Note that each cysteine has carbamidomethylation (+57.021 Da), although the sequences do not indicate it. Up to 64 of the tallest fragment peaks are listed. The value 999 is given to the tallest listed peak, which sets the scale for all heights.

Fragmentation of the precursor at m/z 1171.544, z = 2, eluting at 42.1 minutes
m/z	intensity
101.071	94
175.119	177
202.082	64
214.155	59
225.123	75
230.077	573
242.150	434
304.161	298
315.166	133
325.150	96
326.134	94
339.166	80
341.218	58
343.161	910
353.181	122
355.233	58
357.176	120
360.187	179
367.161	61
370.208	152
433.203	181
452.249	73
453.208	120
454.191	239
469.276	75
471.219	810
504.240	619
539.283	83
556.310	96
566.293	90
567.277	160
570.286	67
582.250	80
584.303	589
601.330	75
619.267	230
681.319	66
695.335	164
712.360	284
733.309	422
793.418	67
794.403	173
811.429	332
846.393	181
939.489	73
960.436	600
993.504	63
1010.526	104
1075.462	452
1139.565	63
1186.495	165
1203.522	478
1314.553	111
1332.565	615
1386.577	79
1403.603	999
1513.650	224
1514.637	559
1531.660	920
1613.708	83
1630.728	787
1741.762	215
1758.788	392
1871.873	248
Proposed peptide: NDLQLQVQAEQDNLNDAEER
Confidence in the match: confident, 99%
Mods: none | Formula: C94H152N30O40 | Theoretical neutral mass: 2341.0782 Da | Matched intensity: 94% | Source protein: Myosin-6 (MYH6, P13533) | Location: 887-906 | Species: Homo sapiens | Neutral mass: 2341.073 Da
Explained peaks:
101.071	94	Q immonium
175.119	177	y(1)
202.082	64	a(2)
214.155	59	internal LQ-28
225.123	75	?
230.077	573	b(2)
242.150	434	internal LQ
304.161	298	y(2)
315.166	133	a(3)
325.150	96	b(3)-18
326.134	94	b(3)-17
339.166	80	?
341.218	58	internal LQV
343.161	910	b(3)
353.181	122	?
355.233	58	internal LQL
357.176	120	internal DLQ
360.187	179	?
367.161	61	?
370.208	152	internal QLQ
433.203	181	y(3)
452.249	73	?
453.208	120	b(4)-18
454.191	239	b(4)-17
469.276	75	internal QLQV
471.219	810	b(4)
504.240	619	y(4)
539.283	83	?
556.310	96	a(5)
566.293	90	b(5)-18
567.277	160	b(5)-17
570.286	67	?
582.250	80	?
584.303	589	b(5)
601.330	75	?
619.267	230	y(5)
681.319	66	?
695.335	164	b(6)-17
712.360	284	b(6)
733.309	422	y(6)
793.418	67	b(7)-18
794.403	173	b(7)-17
811.429	332	b(7)
846.393	181	y(7)
939.489	73	b(8)
960.436	600	y(8)
993.504	63	b(9)-17
1010.526	104	b(9)
1075.462	452	y(9)
1139.565	63	b(10)
1186.495	165	y(10)-17
1203.522	478	y(10)
1314.553	111	y(11)-18
1332.565	615	y(11)
1386.577	79	y(12)-17
1403.603	999	y(12)
1513.650	224	y(13)-18
1514.637	559	y(13)-17
1531.660	920	y(13)
1613.708	83	y(14)-17
1630.728	787	y(14)
1741.762	215	y(15)-17
1758.788	392	y(15)
1871.873	248	y(16)

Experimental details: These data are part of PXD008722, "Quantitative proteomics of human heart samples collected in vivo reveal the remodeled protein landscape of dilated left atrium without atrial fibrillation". Organism: Homo sapiens. Experimental condition: material: right atrium biopsy; clinical group: mitral valve regurgitation; fraction: 9. The protease used was trypsin. MS2 spectra: HCD, acquired on Q Exactive.